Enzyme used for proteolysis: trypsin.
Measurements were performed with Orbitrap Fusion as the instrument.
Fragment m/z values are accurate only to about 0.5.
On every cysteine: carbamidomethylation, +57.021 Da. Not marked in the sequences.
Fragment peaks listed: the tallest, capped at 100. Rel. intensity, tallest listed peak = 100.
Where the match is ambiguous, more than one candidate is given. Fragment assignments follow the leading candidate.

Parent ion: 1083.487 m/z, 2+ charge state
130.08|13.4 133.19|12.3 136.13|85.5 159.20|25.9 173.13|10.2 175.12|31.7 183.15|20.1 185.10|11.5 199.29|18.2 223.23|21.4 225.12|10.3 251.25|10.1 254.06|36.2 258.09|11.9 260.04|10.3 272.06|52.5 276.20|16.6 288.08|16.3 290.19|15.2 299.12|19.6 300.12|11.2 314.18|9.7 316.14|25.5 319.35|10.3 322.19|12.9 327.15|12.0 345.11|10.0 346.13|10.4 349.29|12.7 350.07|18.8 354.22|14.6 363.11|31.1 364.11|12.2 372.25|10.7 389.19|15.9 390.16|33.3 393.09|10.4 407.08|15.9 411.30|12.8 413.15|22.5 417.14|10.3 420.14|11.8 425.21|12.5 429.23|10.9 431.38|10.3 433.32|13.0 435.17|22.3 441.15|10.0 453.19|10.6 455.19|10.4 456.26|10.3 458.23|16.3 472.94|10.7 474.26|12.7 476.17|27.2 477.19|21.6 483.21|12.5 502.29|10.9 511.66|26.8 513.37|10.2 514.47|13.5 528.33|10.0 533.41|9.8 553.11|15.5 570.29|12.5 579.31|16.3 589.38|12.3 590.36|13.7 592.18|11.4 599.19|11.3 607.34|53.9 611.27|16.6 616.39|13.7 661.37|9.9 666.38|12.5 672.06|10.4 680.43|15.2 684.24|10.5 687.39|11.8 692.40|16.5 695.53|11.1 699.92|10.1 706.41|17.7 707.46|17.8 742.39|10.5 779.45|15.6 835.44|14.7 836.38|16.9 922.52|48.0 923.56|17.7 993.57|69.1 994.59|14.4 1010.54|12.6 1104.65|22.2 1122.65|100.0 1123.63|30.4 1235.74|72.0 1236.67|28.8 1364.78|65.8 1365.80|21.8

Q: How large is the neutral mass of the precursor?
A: The neutral mass is 2164.959 Da, from (m/z − 1.00728) × 2.

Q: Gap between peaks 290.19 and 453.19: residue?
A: Subtraction gives 163.00, which matches the residue mass of tyrosine (Y) (163.06).

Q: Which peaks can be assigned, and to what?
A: 276.20 y2 +TR; 363.11 y3 +S; 476.17 y4 +L; 607.34 y5 +M; 706.41 y6 +V; 835.44 y7 +E; 922.52 y8 +S; 993.57 y9 +A; 1122.65 y10 +E; 1235.74 y11 +I; 1364.78 y12 +E; 290.19 b3 +DSS; 453.19 b4 +Y; 616.39 b5 +Y; 589.38 y5-H2O; 590.36 y5-NH3; 185.10 b2-H2O; 272.06 b3-H2O; 435.17 b4-H2O; 425.21 a4; 175.12 y1 or a2; 136.13 Y immonium; 159.20 W immonium; 923.56 y8 13C; 994.59 y9 13C; 1123.63 y10 13C; 1236.67 y11 13C; 1365.80 y12 13C

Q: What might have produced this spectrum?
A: DSSYYWEIEASEVMLSTR - high, 99%

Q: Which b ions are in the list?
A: b3, b4 and b5.

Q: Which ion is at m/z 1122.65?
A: At m/z 1122.65: y10, corresponding to the last 10 residues (EASEVMLSTR), charge 1+.

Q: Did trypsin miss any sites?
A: No missed cleavages.